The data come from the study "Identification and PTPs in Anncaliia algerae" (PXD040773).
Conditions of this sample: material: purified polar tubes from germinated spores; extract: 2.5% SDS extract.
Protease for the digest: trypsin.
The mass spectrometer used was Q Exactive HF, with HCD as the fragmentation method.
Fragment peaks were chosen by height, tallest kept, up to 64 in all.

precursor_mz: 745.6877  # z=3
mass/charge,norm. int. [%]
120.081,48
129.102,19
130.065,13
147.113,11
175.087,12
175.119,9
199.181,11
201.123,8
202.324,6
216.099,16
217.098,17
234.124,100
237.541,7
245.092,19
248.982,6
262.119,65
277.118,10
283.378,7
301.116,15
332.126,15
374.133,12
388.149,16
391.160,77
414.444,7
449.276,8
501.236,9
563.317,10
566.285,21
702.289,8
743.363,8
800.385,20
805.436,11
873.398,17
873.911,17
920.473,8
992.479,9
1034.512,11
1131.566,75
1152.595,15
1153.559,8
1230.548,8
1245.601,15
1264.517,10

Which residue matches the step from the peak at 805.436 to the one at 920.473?
The observed gap, 115.037, agrees with the residue mass of aspartate (D), 115.027.

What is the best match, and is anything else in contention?
1. NFEVSQGDLNPNDEINSSKK	0.99

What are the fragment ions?
immonium F	120.081
y(1)-H2O	129.102
y(1)	147.113
int(SQ)	216.099
a(2)	234.124
b(2)-NH3	245.092
b(2)	262.119
int(FE)	277.118
int(QGD)	301.116
b(3)-NH3	374.133
int(SQGD)	388.149
b(3)	391.160
y(4)	449.276
y(5)	563.317
y(10)^2	566.285
y(7)	805.436
y(8)	920.473
y(9)	1034.512
y(10)	1131.566
y(11)	1245.601

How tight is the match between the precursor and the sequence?
Calculated m/z: 745.6890; error: -1.7 ppm.

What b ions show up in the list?
b2 and b3.